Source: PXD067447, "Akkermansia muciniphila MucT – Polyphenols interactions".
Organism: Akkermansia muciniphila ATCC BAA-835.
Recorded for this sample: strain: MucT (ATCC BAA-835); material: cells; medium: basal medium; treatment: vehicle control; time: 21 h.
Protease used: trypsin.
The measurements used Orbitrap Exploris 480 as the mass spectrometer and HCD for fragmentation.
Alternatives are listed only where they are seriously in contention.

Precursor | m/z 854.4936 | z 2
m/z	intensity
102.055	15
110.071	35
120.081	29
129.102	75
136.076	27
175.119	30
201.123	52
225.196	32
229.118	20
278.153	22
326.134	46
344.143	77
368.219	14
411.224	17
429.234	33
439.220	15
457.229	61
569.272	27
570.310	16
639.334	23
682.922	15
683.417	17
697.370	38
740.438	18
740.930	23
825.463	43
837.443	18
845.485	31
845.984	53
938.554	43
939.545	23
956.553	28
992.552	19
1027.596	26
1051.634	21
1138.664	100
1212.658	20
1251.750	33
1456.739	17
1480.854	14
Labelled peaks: 1138.664 y(9), 344.143 b(3), 129.102 y(1)-H2O, 457.229 b(4), 845.984 prec-NH3 2+, 201.123 a(2), 326.134 b(3)-H2O, 825.463 y(6), 938.554 y(7), 697.370 y(5), 429.234 a(4), 1251.750 y(10), 845.485 prec-H2O 2+, 569.272 y(4), 136.076 Imm-Y, 639.334 b(6)-H2O, 278.153 y(2), 1051.634 y(8), 229.118 b(2), 740.438 y(12) 2+, 570.310 b(5), 439.220 b(4)-H2O, 102.055 a(1), 682.922 y(11) 2+
Candidates:
  EVDLISLLKKYQMK (99%)
Share of listed intensity explained: 71%; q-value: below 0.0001; Protein match: HNH Cas9-type domain-containing protein (Amuc_2010, B2UP49); Position in protein: 1077-1090; Taxon: Akkermansia muciniphila; Observed mass: 1706.973 Da; Order not shown by the fragments: E1-V2, Y11-Q12, M13-K14